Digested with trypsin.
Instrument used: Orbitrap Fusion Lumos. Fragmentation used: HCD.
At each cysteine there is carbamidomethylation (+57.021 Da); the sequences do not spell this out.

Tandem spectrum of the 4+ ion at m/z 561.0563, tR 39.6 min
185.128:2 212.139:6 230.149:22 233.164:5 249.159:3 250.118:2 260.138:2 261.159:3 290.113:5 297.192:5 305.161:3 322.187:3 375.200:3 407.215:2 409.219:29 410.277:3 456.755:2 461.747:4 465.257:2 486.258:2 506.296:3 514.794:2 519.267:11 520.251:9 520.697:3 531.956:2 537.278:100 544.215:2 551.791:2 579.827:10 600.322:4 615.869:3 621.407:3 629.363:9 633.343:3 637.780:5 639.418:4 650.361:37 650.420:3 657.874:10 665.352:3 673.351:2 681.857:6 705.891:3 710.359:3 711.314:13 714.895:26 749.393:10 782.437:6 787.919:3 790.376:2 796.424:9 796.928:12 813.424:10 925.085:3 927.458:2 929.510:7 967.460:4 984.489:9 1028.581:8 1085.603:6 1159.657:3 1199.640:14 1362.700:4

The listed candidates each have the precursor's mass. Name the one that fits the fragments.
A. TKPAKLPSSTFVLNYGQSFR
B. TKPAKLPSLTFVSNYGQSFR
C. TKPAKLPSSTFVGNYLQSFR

Best fit: C
Count of matched b and y ions: 9 for A, 5 for B and 15 for C.

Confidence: very high
Assignments: {"212.14": "b2-H2O", "230.15": "b2", "260.14": "y4-H2O++", "297.19": "int KPA", "305.16": "y2-NH3", "322.19": "y2", "407.22": "y6++", "409.22": "y3", "410.28": "int PAKL", "506.30": "b10++", "519.27": "y4-H2O", "520.25": "y4-NH3", "537.28": "y4", "579.83": "b11++", "621.41": "b6-H2O", "629.36": "b12++", "639.42": "b6", "650.36": "y5", "657.87": "b13++", "705.89": "b14-H2O++", "714.90": "b14++", "787.92": "b15-NH3++", "796.42": "b15++", "796.93": "b15++ M+1", "813.42": "y6", "967.46": "y8-NH3", "984.49": "y8"}